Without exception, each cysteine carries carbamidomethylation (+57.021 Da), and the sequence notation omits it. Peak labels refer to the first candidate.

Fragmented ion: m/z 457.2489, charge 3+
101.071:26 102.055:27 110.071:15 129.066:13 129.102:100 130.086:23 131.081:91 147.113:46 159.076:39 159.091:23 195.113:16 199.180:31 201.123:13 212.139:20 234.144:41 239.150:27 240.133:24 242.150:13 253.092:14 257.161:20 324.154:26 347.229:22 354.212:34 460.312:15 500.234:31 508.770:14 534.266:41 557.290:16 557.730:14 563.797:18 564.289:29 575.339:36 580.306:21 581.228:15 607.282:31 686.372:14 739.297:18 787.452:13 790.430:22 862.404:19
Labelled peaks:
y1 147.11
y2 234.14
y3 347.23
y4 460.31
y5 575.34
y7 790.43
y9^2 508.77
y10^2 557.29
b2 257.16
b3 354.21
b5 580.31
y1-H2O 129.10
y1-NH3 130.09
y6-NH3 686.37
b2-H2O 239.15
b2-NH3 240.13
internal PPE 324.15
imm. Q 101.07
imm. E 102.06
First choice: KQPPESQDLLSK, secure
Modifications: none
Chemical formula: C59H100N16O21
Calculated monoisotopic mass: 1368.7249 Da
Explained intensity: 52%
Bond coverage: 8 of 11
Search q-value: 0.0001
Measured neutral mass: 1368.725 Da
Order not fixed by the main ion series: K1-Q2, P4-E5, S6-Q7

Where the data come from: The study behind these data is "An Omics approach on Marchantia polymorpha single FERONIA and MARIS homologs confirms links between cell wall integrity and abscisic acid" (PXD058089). Species sampled: Marchantia polymorpha. Sample conditions: run type: fraction series; material: thallus with rhizoids; pooled conditions: Tak-1, Tak-2, Mpfer-1, Mpmri-1; extract: strong cation exchange fractionation; fraction: SCX fraction 7. enzyme=trypsin. Which instrument and fragmentation? Q Exactive Plus and HCD.